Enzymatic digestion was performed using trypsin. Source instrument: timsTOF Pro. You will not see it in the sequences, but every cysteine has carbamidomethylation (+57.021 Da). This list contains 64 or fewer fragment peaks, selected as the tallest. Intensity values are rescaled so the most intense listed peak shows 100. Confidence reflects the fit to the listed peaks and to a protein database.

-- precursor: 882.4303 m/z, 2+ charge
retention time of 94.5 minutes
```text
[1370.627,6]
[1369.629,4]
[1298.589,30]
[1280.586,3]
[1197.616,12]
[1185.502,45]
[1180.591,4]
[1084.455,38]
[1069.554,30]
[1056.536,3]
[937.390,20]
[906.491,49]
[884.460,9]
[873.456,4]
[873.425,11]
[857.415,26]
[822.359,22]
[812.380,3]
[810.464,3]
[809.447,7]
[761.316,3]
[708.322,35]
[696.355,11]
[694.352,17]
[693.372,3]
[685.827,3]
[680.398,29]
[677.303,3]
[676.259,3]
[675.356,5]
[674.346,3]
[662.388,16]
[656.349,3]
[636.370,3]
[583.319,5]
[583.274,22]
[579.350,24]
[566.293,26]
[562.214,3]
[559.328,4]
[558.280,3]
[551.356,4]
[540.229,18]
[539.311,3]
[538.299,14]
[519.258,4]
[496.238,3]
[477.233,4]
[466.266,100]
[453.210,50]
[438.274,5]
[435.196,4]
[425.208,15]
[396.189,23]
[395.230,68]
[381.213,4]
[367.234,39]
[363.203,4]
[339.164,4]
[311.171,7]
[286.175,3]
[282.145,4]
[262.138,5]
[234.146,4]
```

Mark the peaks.
y2 +DK at 262.138, y4 +DY at 540.229, y6 +PA at 708.322, y7 +N at 822.359, y8 +D at 937.390, y9 +F at 1084.455, y10 +T at 1185.502, y11 +L at 1298.589, y12 +A at 1369.629, b3 +[Gln->pyro-Glu]-QGL at 282.145, b4 +L at 395.230, b5 +A at 466.266, b6 +L at 579.350, b7 +T at 680.398, b10 +FDN at 1056.536, y11-H2O at 1280.586, b7-H2O at 662.388, a4 at 367.234, a5 at 438.274, a6 at 551.356, prec-H2O++ at 873.425, internal-ALT at 286.175, internal-LTFD at 477.233, internal-PADYD at 562.214, y12 isotope at 1370.627

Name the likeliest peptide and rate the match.
[Gln->pyro-Glu]-QGLLALTFDNPADYDK
Chance of being right: 0.99

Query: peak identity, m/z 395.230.
The ion observed at m/z 395.230 is b4. It represents the first 4 residues (QGLL), charge 1+.

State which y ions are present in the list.
y2, y4, y6, y7, y8, y9, y10, y11 and y12.

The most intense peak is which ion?
m/z 466.266 is due to b5, that is, the first 5 residues (QGLLA), charge 1+.

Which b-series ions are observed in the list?
b3, b4, b5, b6, b7 and b10.